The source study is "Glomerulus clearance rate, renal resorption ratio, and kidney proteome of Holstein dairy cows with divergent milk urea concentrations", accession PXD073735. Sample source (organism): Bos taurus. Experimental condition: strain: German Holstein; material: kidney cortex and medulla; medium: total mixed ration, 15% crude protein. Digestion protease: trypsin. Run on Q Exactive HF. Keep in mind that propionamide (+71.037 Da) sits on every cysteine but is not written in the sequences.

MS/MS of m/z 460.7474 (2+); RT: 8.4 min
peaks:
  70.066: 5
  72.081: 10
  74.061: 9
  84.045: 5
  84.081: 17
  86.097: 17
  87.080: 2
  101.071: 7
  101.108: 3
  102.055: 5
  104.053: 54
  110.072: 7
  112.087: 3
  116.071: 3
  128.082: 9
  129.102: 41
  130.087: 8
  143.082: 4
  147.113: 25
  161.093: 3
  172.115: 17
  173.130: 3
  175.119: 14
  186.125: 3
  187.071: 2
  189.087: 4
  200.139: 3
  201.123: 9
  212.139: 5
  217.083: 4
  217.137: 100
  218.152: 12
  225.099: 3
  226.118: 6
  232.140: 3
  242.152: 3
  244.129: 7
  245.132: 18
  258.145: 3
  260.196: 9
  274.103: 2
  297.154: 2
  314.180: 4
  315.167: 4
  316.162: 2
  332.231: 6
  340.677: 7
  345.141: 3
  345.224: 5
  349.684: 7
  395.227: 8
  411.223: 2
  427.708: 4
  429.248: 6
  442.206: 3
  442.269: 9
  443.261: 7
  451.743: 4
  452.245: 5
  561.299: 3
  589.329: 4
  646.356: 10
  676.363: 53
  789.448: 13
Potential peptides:
- MLSEQGKK - 99%
Monoisotopic mass: 919.4797 Da | Share of listed intensity explained: 66% | Backbone bonds with an ion: 5 of 7 | From protein: NAD(P) transhydrogenase, mitochondrial (NNT, P11024) | Organism: Bos taurus | Neutral mass: 919.480 Da | Order not shown by the fragments: E4-Q5, G6-K7
Explained peaks: 217.137 = a2, 104.053 = Imm-M, 676.363 = y6, 129.102 = y1-H2O, 147.113 = y1, 245.132 = b2, 86.097 = Imm-L/I, 84.081 = Imm-K-NH3, 789.448 = y7, 201.123 = int LS, 395.227 = y7++, 130.087 = y1-NH3, 443.261 = y4-NH3, 101.071 = Imm-Q, 332.231 = y3, 102.055 = Imm-E, 84.045 = Imm-E-H2O, 451.743 = precursor-H2O++, 189.087 = int SE-CO, 589.329 = y5, 217.083 = int SE, 314.180 = int QGK, 186.125 = int GK, 101.108 = Imm-K, 173.130 = int LS-CO, 345.141 = int SEQ